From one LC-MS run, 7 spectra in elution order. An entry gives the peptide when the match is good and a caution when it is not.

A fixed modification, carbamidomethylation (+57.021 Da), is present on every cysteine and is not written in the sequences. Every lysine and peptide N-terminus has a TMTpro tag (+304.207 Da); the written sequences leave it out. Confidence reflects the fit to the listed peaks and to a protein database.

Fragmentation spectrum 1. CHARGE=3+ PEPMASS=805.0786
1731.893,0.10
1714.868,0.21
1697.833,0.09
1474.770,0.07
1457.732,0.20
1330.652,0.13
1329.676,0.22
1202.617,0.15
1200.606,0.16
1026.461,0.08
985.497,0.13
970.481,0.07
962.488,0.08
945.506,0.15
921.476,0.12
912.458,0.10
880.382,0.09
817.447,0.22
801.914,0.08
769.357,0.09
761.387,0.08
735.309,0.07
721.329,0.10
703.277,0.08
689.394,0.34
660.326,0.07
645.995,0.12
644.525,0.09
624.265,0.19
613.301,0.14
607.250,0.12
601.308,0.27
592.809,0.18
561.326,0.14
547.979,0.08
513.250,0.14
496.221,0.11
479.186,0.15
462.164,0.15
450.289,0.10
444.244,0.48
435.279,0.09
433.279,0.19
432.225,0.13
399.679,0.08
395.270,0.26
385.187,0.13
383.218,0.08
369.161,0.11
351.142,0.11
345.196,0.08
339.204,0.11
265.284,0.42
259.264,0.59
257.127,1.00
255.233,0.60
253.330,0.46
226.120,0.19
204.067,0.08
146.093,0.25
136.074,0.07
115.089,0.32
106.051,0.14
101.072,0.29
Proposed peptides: {"QQQQQQQQQQQQQPQLS": 0.99}
Assigned peaks:
1731.893,0.10 "none"
1714.868,0.21 "none"
1697.833,0.09 "none"
1474.770,0.07 "none"
1457.732,0.20 "b9"
1330.652,0.13 "none"
1329.676,0.22 "b8"
1202.617,0.15 "none"
1200.606,0.16 "none"
1026.461,0.08 "none"
985.497,0.13 "none"
970.481,0.07 "none"
962.488,0.08 "none"
945.506,0.15 "b5"
921.476,0.12 "none"
912.458,0.10 "none"
880.382,0.09 "none"
817.447,0.22 "b4"
801.914,0.08 "none"
769.357,0.09 "none"
761.387,0.08 "none"
735.309,0.07 "none"
721.329,0.10 "none"
703.277,0.08 "none"
689.394,0.34 "b3"
660.326,0.07 "none"
645.995,0.12 "none"
644.525,0.09 "none"
624.265,0.19 "none"
613.301,0.14 "none"
607.250,0.12 "none"
601.308,0.27 "none"
592.809,0.18 "none"
561.326,0.14 "b2"
547.979,0.08 "none"
513.250,0.14 "none"
496.221,0.11 "none"
479.186,0.15 "none"
462.164,0.15 "none"
450.289,0.10 "none"
444.244,0.48 "y4"
435.279,0.09 "none"
433.279,0.19 "b1"
432.225,0.13 "none"
399.679,0.08 "none"
395.270,0.26 "none"
385.187,0.13 "none"
383.218,0.08 "none"
369.161,0.11 "none"
351.142,0.11 "none"
345.196,0.08 "none"
339.204,0.11 "none"
265.284,0.42 "none"
259.264,0.59 "none"
257.127,1.00 "none"
255.233,0.60 "none"
253.330,0.46 "none"
226.120,0.19 "none"
204.067,0.08 "none"
146.093,0.25 "none"
136.074,0.07 "none"
115.089,0.32 "none"
106.051,0.14 "y1"
101.072,0.29 "imm(Q)"

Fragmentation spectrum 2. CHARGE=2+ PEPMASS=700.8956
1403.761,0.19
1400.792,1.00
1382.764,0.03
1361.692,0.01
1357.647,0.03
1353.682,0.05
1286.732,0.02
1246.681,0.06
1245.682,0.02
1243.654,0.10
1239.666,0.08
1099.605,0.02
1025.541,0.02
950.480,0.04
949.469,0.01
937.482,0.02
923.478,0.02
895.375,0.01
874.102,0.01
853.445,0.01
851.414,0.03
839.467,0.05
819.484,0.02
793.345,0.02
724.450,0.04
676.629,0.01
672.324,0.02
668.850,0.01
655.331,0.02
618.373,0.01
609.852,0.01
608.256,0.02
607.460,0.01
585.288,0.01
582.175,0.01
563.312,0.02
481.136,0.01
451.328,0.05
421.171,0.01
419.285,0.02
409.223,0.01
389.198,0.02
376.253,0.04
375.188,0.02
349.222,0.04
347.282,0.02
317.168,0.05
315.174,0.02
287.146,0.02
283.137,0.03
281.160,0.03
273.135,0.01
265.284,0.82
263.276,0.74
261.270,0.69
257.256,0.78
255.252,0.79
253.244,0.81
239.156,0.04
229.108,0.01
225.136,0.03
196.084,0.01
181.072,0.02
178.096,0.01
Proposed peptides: {"AADDSSVK": 0.55}
Assigned peaks:
1403.761,0.19 "none"
1400.792,1.00 "p"
1382.764,0.03 "none"
1361.692,0.01 "none"
1357.647,0.03 "none"
1353.682,0.05 "none"
1286.732,0.02 "none"
1246.681,0.06 "none"
1245.682,0.02 "none"
1243.654,0.10 "none"
1239.666,0.08 "none"
1099.605,0.02 "none"
1025.541,0.02 "y7"
950.480,0.04 "b7"
949.469,0.01 "none"
937.482,0.02 "y6-NH3"
923.478,0.02 "none"
895.375,0.01 "none"
874.102,0.01 "none"
853.445,0.01 "none"
851.414,0.03 "b6"
839.467,0.05 "y5"
819.484,0.02 "none"
793.345,0.02 "none"
724.450,0.04 "y4"
676.629,0.01 "none"
672.324,0.02 "none"
668.850,0.01 "none"
655.331,0.02 "none"
618.373,0.01 "none"
609.852,0.01 "none"
608.256,0.02 "none"
607.460,0.01 "none"
585.288,0.01 "none"
582.175,0.01 "none"
563.312,0.02 "none"
481.136,0.01 "none"
451.328,0.05 "y1"
421.171,0.01 "none"
419.285,0.02 "none"
409.223,0.01 "none"
389.198,0.02 "none"
376.253,0.04 "b1"
375.188,0.02 "none"
349.222,0.04 "none"
347.282,0.02 "none"
317.168,0.05 "none"
315.174,0.02 "none"
287.146,0.02 "none"
283.137,0.03 "none"
281.160,0.03 "none"
273.135,0.01 "none"
265.284,0.82 "none"
263.276,0.74 "none"
261.270,0.69 "none"
257.256,0.78 "none"
255.252,0.79 "none"
253.244,0.81 "none"
239.156,0.04 "none"
229.108,0.01 "none"
225.136,0.03 "none"
196.084,0.01 "none"
181.072,0.02 "none"
178.096,0.01 "none"

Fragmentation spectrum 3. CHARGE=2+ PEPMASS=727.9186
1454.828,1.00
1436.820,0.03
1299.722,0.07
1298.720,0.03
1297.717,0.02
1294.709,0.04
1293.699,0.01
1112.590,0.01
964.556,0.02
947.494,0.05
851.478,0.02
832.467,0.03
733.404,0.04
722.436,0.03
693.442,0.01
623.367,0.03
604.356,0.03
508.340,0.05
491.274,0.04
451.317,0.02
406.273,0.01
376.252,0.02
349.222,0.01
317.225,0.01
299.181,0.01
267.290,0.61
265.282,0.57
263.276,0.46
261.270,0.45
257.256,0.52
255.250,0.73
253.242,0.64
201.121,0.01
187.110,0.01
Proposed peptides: {"ADIEVDGK": 0.90}
Assigned peaks:
1454.828,1.00 "p"
1436.820,0.03 "none"
1299.722,0.07 "none"
1298.720,0.03 "none"
1297.717,0.02 "none"
1294.709,0.04 "none"
1293.699,0.01 "none"
1112.590,0.01 "none"
964.556,0.02 "y6"
947.494,0.05 "b6"
851.478,0.02 "y5"
832.467,0.03 "b5"
733.404,0.04 "b4"
722.436,0.03 "y4"
693.442,0.01 "none"
623.367,0.03 "y3"
604.356,0.03 "b3"
508.340,0.05 "y2"
491.274,0.04 "b2"
451.317,0.02 "y1"
406.273,0.01 "none"
376.252,0.02 "b1"
349.222,0.01 "none"
317.225,0.01 "none"
299.181,0.01 "none"
267.290,0.61 "none"
265.282,0.57 "none"
263.276,0.46 "none"
261.270,0.45 "none"
257.256,0.52 "none"
255.250,0.73 "none"
253.242,0.64 "none"
201.121,0.01 "none"
187.110,0.01 "none"

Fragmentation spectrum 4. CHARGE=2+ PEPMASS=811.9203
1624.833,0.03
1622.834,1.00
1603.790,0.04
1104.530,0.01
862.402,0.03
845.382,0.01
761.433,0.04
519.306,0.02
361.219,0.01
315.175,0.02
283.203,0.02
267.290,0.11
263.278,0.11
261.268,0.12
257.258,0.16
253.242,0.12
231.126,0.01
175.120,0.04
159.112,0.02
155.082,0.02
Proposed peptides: {"VDLEPGTMDSVR": 0.90}
Assigned peaks:
1624.833,0.03 "none"
1622.834,1.00 "p"
1603.790,0.04 "none"
1104.530,0.01 "y10"
862.402,0.03 "y8"
845.382,0.01 "y8-NH3"
761.433,0.04 "b4"
519.306,0.02 "b2"
361.219,0.01 "y3"
315.175,0.02 "none"
283.203,0.02 "none"
267.290,0.11 "none"
263.278,0.11 "none"
261.268,0.12 "none"
257.258,0.16 "none"
253.242,0.12 "none"
231.126,0.01 "none"
175.120,0.04 "y1"
159.112,0.02 "none"
155.082,0.02 "none"

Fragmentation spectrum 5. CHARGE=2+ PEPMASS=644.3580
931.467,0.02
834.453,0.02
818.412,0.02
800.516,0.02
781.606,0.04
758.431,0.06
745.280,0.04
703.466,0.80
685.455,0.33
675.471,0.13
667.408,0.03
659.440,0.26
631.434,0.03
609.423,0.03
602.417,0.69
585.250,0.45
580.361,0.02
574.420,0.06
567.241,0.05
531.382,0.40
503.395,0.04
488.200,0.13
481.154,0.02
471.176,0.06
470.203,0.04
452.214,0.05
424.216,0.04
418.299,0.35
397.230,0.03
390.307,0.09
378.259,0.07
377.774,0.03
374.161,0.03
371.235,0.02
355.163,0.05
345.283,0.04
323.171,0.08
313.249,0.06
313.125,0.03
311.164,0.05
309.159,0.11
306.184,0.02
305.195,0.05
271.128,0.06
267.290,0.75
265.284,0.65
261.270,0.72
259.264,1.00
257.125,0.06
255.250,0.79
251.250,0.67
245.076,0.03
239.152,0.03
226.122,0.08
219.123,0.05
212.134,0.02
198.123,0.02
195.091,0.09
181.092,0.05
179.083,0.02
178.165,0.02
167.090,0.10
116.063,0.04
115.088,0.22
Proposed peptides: {"ILATPPQED": 0.98}
Assigned peaks:
931.467,0.02 "none"
834.453,0.02 "none"
818.412,0.02 "none"
800.516,0.02 "b5"
781.606,0.04 "none"
758.431,0.06 "none"
745.280,0.04 "none"
703.466,0.80 "b4"
685.455,0.33 "b4-H2O"
675.471,0.13 "a4"
667.408,0.03 "none"
659.440,0.26 "none"
631.434,0.03 "none"
609.423,0.03 "none"
602.417,0.69 "b3"
585.250,0.45 "y5"
580.361,0.02 "none"
574.420,0.06 "a3"
567.241,0.05 "y5-H2O"
531.382,0.40 "b2"
503.395,0.04 "a2"
488.200,0.13 "y4"
481.154,0.02 "none"
471.176,0.06 "y4-NH3"
470.203,0.04 "none"
452.214,0.05 "int(PPQE)"
424.216,0.04 "int(TPPQ)"
418.299,0.35 "b1"
397.230,0.03 "none"
390.307,0.09 "a1"
378.259,0.07 "none"
377.774,0.03 "none"
374.161,0.03 "none"
371.235,0.02 "none"
355.163,0.05 "int(PQE)"
345.283,0.04 "none"
323.171,0.08 "int(PPQ)"
313.249,0.06 "none"
313.125,0.03 "none"
311.164,0.05 "none"
309.159,0.11 "none"
306.184,0.02 "none"
305.195,0.05 "none"
271.128,0.06 "none"
267.290,0.75 "none"
265.284,0.65 "none"
261.270,0.72 "none"
259.264,1.00 "none"
257.125,0.06 "none"
255.250,0.79 "none"
251.250,0.67 "none"
245.076,0.03 "y2-H2O"
239.152,0.03 "none"
226.122,0.08 "none"
219.123,0.05 "none"
212.134,0.02 "none"
198.123,0.02 "none"
195.091,0.09 "none"
181.092,0.05 "none"
179.083,0.02 "none"
178.165,0.02 "none"
167.090,0.10 "none"
116.063,0.04 "none"
115.088,0.22 "none"

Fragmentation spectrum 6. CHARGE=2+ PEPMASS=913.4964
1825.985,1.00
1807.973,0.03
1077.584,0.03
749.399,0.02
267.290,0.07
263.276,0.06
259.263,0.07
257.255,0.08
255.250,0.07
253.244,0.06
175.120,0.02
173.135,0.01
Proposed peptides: {"TVEDPVTVEYITR": 0.60}
Assigned peaks:
1825.985,1.00 "p"
1807.973,0.03 "none"
1077.584,0.03 "y9"
749.399,0.02 "b4"
267.290,0.07 "none"
263.276,0.06 "none"
259.263,0.07 "none"
257.255,0.08 "none"
255.250,0.07 "none"
253.244,0.06 "none"
175.120,0.02 "y1"
173.135,0.01 "none"

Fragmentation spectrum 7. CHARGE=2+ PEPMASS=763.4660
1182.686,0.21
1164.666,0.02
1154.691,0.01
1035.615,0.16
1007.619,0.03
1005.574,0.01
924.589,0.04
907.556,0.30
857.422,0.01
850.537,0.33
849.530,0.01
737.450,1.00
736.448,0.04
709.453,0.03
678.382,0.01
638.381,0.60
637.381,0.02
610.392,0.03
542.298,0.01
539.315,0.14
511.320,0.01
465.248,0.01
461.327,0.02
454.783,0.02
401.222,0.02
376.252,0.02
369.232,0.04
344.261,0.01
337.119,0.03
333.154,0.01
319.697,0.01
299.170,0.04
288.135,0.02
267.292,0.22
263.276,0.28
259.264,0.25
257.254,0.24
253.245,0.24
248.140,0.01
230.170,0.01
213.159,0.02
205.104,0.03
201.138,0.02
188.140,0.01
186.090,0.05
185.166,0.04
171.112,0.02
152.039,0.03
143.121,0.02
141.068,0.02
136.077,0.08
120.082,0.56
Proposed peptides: {"AYVVLGQFLVL": 0.99}
Assigned peaks:
1182.686,0.21 "b8"
1164.666,0.02 "b8-H2O"
1154.691,0.01 "a8"
1035.615,0.16 "b7"
1007.619,0.03 "a7"
1005.574,0.01 "none"
924.589,0.04 "none"
907.556,0.30 "b6"
857.422,0.01 "none"
850.537,0.33 "b5"
849.530,0.01 "none"
737.450,1.00 "b4"
736.448,0.04 "none"
709.453,0.03 "a4"
678.382,0.01 "none"
638.381,0.60 "b3"
637.381,0.02 "none"
610.392,0.03 "a3"
542.298,0.01 "none"
539.315,0.14 "b2"
511.320,0.01 "a2"
465.248,0.01 "none"
461.327,0.02 "none"
454.783,0.02 "none"
401.222,0.02 "none"
376.252,0.02 "b1"
369.232,0.04 "none"
344.261,0.01 "none"
337.119,0.03 "none"
333.154,0.01 "int(GQF)"
319.697,0.01 "none"
299.170,0.04 "int(LGQ)"
288.135,0.02 "none"
267.292,0.22 "none"
263.276,0.28 "none"
259.264,0.25 "none"
257.254,0.24 "none"
253.245,0.24 "none"
248.140,0.01 "none"
230.170,0.01 "none"
213.159,0.02 "y2-H2O"
205.104,0.03 "none"
201.138,0.02 "none"
188.140,0.01 "none"
186.090,0.05 "none"
185.166,0.04 "none"
171.112,0.02 "int(LG)"
152.039,0.03 "none"
143.121,0.02 "none"
141.068,0.02 "none"
136.077,0.08 "imm(Y)"
120.082,0.56 "imm(F)"

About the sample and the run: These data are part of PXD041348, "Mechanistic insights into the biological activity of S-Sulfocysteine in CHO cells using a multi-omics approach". The sample material stems from Cricetulus griseus. Conditions of this sample: run type: fraction series; strain: CHO-K1 GS; material: cells; extract: tryptic peptides, high pH reversed-phase fraction; fraction: fraction 1. Digest: trypsin. Source instrument: timsTOF Pro.